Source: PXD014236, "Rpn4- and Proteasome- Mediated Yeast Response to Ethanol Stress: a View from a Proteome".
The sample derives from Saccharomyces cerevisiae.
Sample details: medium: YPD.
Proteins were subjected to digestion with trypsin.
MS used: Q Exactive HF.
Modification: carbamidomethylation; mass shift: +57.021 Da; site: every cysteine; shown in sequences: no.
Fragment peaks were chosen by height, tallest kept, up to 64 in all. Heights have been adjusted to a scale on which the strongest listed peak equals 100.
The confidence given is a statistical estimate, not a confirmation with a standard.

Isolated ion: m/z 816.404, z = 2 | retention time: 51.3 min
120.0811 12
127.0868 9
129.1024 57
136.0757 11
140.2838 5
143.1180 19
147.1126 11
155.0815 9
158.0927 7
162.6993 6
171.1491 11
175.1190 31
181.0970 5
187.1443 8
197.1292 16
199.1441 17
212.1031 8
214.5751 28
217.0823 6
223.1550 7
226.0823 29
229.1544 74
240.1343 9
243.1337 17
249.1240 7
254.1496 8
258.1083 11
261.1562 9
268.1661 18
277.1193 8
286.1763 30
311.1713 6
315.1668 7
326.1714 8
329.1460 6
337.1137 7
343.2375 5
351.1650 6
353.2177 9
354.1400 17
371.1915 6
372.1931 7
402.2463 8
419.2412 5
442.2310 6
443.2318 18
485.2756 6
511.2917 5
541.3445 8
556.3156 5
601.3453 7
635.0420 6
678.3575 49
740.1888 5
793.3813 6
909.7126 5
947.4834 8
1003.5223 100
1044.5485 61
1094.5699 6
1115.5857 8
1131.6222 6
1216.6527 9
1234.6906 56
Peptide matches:
  ENQEKPLDFENIR, probability 99%
PTMs: none | Formula: C70H110N20O25 | Monoisotopic mass: 1630.7951 Da | Explained intensity: 28% | Organism: Saccharomyces cerevisiae | Precursor neutral mass: 1630.793 Da
Assigned peaks:
120.0811	immonium F
158.0927	y1-NH3
175.1190	y1
226.0823	b2-H2O
326.1714	int. PLD
354.1400	b3-H2O
402.2463	y3
678.3575	y5
793.3813	y6
1003.5223	y8
1131.6222	y9